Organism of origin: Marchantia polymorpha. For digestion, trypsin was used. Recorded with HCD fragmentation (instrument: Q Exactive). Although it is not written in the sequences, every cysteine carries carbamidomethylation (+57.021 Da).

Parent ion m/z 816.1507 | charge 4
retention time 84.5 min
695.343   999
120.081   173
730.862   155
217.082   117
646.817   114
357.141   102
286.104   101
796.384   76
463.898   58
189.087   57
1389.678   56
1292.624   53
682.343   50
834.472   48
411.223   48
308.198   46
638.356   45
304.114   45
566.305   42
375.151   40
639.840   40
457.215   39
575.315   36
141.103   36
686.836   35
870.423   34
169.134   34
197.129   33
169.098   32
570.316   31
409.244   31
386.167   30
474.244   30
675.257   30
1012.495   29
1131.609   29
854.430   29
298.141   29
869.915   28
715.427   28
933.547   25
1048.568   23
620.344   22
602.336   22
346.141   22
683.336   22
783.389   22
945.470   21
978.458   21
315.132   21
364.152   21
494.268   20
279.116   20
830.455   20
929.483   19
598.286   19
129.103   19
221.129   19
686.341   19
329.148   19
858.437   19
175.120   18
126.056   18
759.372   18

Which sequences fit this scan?
SESAPPITAGTPVVDTFMAPPSYDDIKANGGR
Confidence: high, 99%

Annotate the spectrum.
175.12 → y1
474.24 → y5
602.34 → y6
715.43 → y7
830.46 → y8
945.47 → y9
598.29 → y11++
1292.62 → y12
646.82 → y12++
1389.68 → y13
695.34 → y13++
463.90 → y13+++
730.86 → y14++
796.38 → y15++
869.92 → y16++
217.08 → b2
304.11 → b3
375.15 → b4
682.34 → b7
783.39 → b8
854.43 → b9
1012.50 → b11
457.22 → y5-NH3
686.34 → y13-H2O++
686.84 → y13-NH3++
286.10 → b3-H2O
357.14 → b4-H2O
189.09 → a2
141.10 → AP-CO internal
169.10 → AP internal
169.13 → PV-CO internal
197.13 → PV internal
279.12 → FM internal
308.20 → PPI internal
346.14 → DTF-H2O internal
364.15 → DTF internal
409.24 → PPIT internal
411.22 → PVVD internal
120.08 → immonium F
870.42 → y16++ isotope

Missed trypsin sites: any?
1, namely after K27.

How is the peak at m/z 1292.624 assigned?
That's y12 at m/z 1292.624, in other words the last 12 residues (PSYDDIKANGGR), charge 1+.